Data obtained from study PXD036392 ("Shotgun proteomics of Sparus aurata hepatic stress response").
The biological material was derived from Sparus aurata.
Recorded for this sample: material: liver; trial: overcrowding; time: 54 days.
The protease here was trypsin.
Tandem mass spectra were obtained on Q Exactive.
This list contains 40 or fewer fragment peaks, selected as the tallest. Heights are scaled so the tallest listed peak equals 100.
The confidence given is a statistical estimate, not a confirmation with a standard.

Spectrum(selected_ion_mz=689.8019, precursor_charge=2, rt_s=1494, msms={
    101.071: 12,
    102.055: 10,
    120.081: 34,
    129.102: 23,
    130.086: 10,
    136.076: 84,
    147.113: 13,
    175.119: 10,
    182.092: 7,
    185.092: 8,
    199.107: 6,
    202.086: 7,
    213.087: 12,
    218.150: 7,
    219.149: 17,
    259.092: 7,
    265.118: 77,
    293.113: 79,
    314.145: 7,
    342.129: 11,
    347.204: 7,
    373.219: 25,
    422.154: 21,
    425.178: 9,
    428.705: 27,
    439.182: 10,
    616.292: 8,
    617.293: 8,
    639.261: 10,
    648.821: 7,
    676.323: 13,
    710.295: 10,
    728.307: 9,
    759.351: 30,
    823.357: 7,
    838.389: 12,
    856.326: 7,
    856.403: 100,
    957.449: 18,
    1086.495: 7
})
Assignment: YEETPPEDEAAK
Assignment confidence: almost certain, 99%
PTMs: none
Elemental formula: C59H87N13O25
Monoisotopic mass: 1377.5936 Da
Bonds covered: 6 of 11
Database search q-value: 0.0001
Protein match: Histocompatibility (minor) 13 (HM13, A0A671YRY8)
Fragment assignments:
102.06 → E immonium
129.10 → y1-H2O
130.09 → y1-NH3
136.08 → Y immonium
147.11 → y1
199.11 → internal TP
218.15 → y2
259.09 → internal EE
265.12 → a2
293.11 → b2
342.13 → internal PED
422.15 → b3
428.71 → y8^2
439.18 → internal PPED
639.26 → internal PPEDEA
759.35 → y7
838.39 → y8-H2O
856.40 → y8
957.45 → y9
1086.50 → y10